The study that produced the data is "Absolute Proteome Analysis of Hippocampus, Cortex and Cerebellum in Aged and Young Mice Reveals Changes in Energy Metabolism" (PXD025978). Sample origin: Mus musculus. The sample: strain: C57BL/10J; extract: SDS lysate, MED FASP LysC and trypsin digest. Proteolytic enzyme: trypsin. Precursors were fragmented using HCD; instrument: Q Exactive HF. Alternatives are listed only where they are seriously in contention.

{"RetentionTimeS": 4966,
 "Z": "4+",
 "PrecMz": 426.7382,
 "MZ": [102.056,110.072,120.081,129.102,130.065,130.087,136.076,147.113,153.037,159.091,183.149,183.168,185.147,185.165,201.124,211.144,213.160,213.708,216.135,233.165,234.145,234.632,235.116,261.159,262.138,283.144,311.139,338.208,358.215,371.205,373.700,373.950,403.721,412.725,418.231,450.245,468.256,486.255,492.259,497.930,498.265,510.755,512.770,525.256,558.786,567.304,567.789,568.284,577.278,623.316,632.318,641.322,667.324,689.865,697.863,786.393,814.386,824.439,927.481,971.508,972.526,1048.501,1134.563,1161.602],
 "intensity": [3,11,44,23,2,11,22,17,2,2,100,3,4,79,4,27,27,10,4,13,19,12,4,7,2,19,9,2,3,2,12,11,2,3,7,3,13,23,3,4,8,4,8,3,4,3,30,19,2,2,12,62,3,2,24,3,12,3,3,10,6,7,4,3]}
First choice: VLPIFYFAREPHSK
Confidence: almost certain
Formula: C83H122N20O19 | Calculated mass: 1702.9195 Da | Error: +2.5 ppm | Intensity explained: 84% | Protein's organism: Mus musculus
Interpreted peaks: 102.056 (immonium E) | 110.072 (immonium H) | 120.081 (immonium F) | 129.102 (y1-H2O) | 130.087 (y1-NH3) | 136.076 (immonium Y) | 147.113 (y1) | 183.149 (int(LP-CO)) | 185.165 (a2) | 211.144 (int(LP)) | 213.160 (b2) | 216.135 (y2-H2O) | 233.165 (int(IF-CO)) | 234.145 (y2) | 234.632 (y4^2) | 261.159 (int(IF)) | 283.144 (int(FY-CO)) | 311.139 (int(FY)) | 358.215 (int(PIF)) | 371.205 (y3) | 373.700 (y12^4) | 373.950 (y12^4 isotope) | 403.721 (y7-H2O^2) | 412.725 (y7^2) | 450.245 (y4-H2O) | 468.256 (y4) | 486.255 (y8^2) | 497.930 (y12^3) | 498.265 (y12^3 isotope) | 558.786 (y9-H2O^2) | 567.789 (y9^2) | 632.318 (y10-H2O^2) | 641.322 (y10^2) | 697.863 (y11^2) | 824.439 (y7) | 971.508 (y8) | 1134.563 (y9)